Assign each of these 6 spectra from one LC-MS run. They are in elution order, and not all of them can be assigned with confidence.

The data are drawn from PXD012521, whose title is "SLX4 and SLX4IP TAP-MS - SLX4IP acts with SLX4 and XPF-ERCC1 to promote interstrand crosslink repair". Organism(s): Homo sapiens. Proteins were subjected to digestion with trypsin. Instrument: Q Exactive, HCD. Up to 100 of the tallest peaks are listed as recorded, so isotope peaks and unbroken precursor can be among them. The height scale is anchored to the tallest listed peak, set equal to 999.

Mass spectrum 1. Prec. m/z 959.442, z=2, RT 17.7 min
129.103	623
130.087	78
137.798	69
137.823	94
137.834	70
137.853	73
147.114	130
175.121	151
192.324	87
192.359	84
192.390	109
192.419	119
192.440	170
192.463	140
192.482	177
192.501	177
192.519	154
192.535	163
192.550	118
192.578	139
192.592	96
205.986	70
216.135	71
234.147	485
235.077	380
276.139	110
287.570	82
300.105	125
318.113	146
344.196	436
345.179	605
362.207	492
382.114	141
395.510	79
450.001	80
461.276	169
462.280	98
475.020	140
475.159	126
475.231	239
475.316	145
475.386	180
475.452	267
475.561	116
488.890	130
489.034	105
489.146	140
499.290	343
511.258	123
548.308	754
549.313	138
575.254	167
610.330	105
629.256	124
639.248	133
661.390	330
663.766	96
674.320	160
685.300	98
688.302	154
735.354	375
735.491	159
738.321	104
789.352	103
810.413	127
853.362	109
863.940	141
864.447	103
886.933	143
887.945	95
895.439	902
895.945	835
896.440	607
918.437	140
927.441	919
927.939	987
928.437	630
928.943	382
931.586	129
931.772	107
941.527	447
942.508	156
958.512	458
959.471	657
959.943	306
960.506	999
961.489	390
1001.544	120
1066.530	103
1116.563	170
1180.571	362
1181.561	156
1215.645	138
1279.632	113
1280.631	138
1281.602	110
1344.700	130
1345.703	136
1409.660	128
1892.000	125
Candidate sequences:
#1 MSM(diox)KEVDEQM(ox)LSVQSK (45%)
#2 M(diox)SMKEVDEQM(ox)LSVQSK (45%)
The peaks do not settle the modification site.
Assigned peaks, taking the likeliest candidate:
ion	m/z
y1	147.114
y2	234.147
y3	362.207
y4	461.276
y5	548.308
y6	661.390
y10	1180.571
y11	1279.632
b3	382.114
b5	639.248
b6	738.321
y1-H2O	129.103
y1-NH3	130.087
y2-H2O	216.135
y3-H2O	344.196
y3-NH3	345.179
y10-CH4SO	1116.563
precursor-CH4SO^2	927.441
y4 isotope	462.280
y5 isotope	549.313
precursor-CH4SO^2 isotope	927.939
precursor-CH4SO^2 2nd isotope	928.437
precursor-CH4SO^2 3rd isotope	928.943
y11 isotope	1280.631

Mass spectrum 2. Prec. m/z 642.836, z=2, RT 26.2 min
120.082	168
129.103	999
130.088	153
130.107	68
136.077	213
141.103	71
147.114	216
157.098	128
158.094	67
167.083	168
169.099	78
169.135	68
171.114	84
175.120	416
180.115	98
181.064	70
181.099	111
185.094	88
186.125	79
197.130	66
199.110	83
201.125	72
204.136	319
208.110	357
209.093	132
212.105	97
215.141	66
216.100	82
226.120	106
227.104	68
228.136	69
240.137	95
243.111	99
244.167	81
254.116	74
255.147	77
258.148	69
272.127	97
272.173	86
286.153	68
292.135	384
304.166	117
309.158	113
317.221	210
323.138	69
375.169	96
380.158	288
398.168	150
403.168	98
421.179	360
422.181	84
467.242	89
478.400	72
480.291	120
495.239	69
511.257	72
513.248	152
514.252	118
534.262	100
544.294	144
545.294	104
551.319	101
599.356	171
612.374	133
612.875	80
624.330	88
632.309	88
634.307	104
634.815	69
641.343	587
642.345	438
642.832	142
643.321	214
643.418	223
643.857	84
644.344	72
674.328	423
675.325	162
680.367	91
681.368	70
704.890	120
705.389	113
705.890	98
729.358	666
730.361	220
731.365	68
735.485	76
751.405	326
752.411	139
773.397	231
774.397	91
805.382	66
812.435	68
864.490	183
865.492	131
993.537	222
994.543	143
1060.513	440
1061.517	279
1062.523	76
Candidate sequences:
#1 M(diox)KEIAEAYLGK (90%)
Intensity explained: 33%
Bond coverage: 9 of 10
Assigned peaks:
ion	m/z
y1	147.114
y2	204.136
y3	317.221
y4	480.291
y5	551.319
y6	680.367
y7	751.405
y8	864.490
y9	993.537
b2	292.135
b3	421.179
b4	534.262
b7	805.382
y1-H2O	129.103
y1-NH3	130.088
y2-H2O	186.125
b3-H2O	403.168
precursor^2	642.832
internal AEA-H2O	254.116
internal AEA	272.127
imm(Y)	136.077
y1-H2O isotope	130.107
b3 isotope	422.181
y6 isotope	681.368
y7 isotope	752.411
y8 isotope	865.492
y9 isotope	994.543

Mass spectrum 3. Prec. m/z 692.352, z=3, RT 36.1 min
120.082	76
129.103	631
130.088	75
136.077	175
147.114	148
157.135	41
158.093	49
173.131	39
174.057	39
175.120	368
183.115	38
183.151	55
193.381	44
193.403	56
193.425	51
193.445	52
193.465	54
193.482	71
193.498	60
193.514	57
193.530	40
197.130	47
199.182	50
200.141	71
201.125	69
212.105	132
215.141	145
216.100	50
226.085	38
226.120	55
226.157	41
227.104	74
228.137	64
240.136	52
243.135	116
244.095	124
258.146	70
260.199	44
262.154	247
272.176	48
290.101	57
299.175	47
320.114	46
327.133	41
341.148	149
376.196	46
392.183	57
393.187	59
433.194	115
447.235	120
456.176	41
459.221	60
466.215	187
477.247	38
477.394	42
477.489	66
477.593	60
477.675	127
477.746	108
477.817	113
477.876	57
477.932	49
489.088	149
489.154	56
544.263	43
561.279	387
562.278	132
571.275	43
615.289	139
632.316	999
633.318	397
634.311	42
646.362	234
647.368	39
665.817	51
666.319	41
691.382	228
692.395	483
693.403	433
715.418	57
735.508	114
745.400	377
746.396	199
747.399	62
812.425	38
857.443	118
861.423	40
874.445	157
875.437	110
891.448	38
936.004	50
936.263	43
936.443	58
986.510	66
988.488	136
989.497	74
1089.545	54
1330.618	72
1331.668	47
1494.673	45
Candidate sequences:
#1 KVW(kyn)LDPNETNEIANANSR (85%)
#2 other (15%)
Intensity explained: 39%
Bond coverage: 11 of 17
Assigned peaks:
ion	m/z
y1	175.120
y2	262.154
y3	376.196
y4	447.235
y5	561.279
y6	632.316
y7	745.400
y8	874.445
y9	988.488
y10	1089.545
b5	646.362
b8	986.510
b11^2	665.817
y1-NH3	158.093
y6-NH3	615.289
internal IAN	299.175
internal DPN	327.133
internal PNE	341.148
internal DPNE	456.176
y5 isotope	562.278
y6 isotope	633.318
b5 isotope	647.368
b11^2 isotope	666.319
y9 isotope	989.497

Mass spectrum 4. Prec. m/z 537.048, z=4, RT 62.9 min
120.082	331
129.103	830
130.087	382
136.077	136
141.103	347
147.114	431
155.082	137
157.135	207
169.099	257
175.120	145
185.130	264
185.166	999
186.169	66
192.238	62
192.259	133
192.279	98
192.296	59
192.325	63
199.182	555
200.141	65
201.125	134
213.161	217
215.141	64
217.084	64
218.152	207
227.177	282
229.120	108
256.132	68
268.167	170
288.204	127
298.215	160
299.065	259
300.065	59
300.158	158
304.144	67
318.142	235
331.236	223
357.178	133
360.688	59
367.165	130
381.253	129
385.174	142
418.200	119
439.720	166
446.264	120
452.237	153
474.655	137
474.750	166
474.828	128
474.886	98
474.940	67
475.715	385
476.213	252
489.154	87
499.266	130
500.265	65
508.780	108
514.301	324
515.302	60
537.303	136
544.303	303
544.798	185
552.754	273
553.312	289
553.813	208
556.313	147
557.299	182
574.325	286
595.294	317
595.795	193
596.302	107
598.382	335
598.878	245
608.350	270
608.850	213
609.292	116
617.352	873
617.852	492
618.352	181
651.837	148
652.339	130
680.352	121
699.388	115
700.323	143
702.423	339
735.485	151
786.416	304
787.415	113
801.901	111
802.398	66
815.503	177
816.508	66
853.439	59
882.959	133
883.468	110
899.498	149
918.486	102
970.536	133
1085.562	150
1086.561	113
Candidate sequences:
#1 VLPASELSDPGLLLKQDLAK and a calcium ion in place of two protons (+37.947 Da), position not fixed by the fragments (90%)
Assigned peaks:
ion	m/z
y1	147.114
y2	218.152
y3	331.236
y4	446.264
y5	574.325
y6	702.423
y7	815.503
y11^2	598.382
y16^2	882.959
y17^2	918.486
b2	213.161
b4	381.253
b15^2	786.416
y1-H2O	129.103
y1-NH3	130.087
y2-H2O	200.141
y2-NH3	201.125
y5-H2O	556.313
y5-NH3	557.299
a2	185.166
internal PAS	256.132
internal PGL	268.167
internal DLA	300.158
internal QDL	357.178
a2 isotope	186.169
y11^2 isotope	598.878
y7 isotope	816.508
y16^2 isotope	883.468

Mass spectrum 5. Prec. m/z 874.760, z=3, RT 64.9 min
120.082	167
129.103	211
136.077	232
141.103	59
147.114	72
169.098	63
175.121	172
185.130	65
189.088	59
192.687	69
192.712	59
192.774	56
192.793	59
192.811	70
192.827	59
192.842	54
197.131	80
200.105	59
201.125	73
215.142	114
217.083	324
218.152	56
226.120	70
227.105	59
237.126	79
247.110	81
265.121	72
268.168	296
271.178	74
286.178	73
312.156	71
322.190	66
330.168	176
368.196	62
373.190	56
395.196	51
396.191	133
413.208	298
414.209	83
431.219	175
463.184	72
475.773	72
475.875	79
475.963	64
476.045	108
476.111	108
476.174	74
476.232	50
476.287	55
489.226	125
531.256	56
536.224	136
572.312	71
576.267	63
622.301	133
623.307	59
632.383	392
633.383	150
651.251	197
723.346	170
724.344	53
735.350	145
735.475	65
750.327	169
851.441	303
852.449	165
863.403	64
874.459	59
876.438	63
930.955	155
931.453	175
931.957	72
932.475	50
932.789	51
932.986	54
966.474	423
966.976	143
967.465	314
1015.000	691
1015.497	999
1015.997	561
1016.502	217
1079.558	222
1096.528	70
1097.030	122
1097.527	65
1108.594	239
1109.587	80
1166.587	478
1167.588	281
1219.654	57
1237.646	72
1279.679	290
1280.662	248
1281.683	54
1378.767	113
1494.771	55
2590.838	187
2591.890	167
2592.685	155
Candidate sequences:
#1 TDITYPAGFM(diox)DVISIDKTGENFR (85%)
#2 other (15%)
Intensity explained: 57%
Bond coverage: 15 of 22
Assigned peaks:
ion	m/z
y1	175.121
y2	322.190
y5	622.301
y6	723.346
y7	851.441
y9	1079.558
y10	1166.587
y11	1279.679
y12	1378.767
y16^2	930.955
y18^2	1015.000
y19^2	1096.528
b2	217.083
b3	330.168
b4	431.219
b9	966.474
b3-H2O	312.156
b4-H2O	413.208
b5-H2O	576.267
a2	189.088
internal PAG	226.120
internal PAGF	373.190
internal PAGFM(diox)	536.224
internal PAGFM(diox)D	651.251
imm(F)	120.082
imm(Y)	136.077
b4-H2O isotope	414.209
y5 isotope	623.307
y6 isotope	724.344
y7 isotope	852.449
y16^2 isotope	931.453
y16^2 2nd isotope	931.957
y18^2 isotope	1015.497
y18^2 2nd isotope	1015.997
y18^2 3rd isotope	1016.502
y19^2 isotope	1097.030
y19^2 2nd isotope	1097.527
y10 isotope	1167.588

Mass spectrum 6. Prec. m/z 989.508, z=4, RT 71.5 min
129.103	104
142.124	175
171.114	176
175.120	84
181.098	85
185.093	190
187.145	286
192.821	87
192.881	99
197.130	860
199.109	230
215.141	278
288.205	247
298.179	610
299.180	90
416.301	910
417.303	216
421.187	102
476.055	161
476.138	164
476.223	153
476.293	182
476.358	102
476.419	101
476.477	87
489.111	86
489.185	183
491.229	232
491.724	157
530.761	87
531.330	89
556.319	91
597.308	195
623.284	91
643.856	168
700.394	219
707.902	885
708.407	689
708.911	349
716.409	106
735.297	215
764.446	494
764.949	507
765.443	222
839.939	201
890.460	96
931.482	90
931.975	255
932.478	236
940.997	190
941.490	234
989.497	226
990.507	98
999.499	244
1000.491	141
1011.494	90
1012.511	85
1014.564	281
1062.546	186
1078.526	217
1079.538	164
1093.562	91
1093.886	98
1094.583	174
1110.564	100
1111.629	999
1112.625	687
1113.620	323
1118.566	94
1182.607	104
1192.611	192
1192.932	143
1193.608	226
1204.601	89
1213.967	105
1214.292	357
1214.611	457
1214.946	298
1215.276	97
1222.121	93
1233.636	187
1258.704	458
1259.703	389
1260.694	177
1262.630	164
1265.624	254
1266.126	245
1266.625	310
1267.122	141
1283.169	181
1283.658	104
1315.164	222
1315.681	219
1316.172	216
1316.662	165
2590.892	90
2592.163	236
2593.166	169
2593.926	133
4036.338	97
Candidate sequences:
#1 LTTPTYGDLNHLVSATMSGVTTS(ph)LRFPGQLNADLRK (40%)
#2 LTTPTYGDLNHLVSATMS(ph)GVTTSLRFPGQLNADLRK (35%)
#3 LTTPTYGDLNHLVSAT(ph)MSGVTTSLRFPGQLNADLRK (5%)
#4 other (20%)
The peaks do not settle the modification site.
Assigned peaks, taking the likeliest candidate:
ion	m/z
y3	416.301
y4	531.330
y6	716.409
y9	1014.564
y10	1111.629
y10^2	556.319
y11	1258.704
y12^2	707.902
y13^2	764.446
y22^2	1222.121
y23^2	1265.624
y24^2	1315.164
y30^3	1093.562
b2	215.141
b31^3	1118.566
y1-H2O	129.103
b2-H2O	197.130
b3-H2O	298.179
a2	187.145
internal TP-CO	171.114
internal TP-H2O	181.098
internal TP	199.109
b3-H2O isotope	299.180
y3 isotope	417.303
y12^2 isotope	708.407
y12^2 2nd isotope	708.911
y13^2 isotope	764.949
y10 isotope	1112.625
y10 2nd isotope	1113.620
y11 isotope	1259.703
y23^2 isotope	1266.126
y23^2 2nd isotope	1266.625
y23^2 3rd isotope	1267.122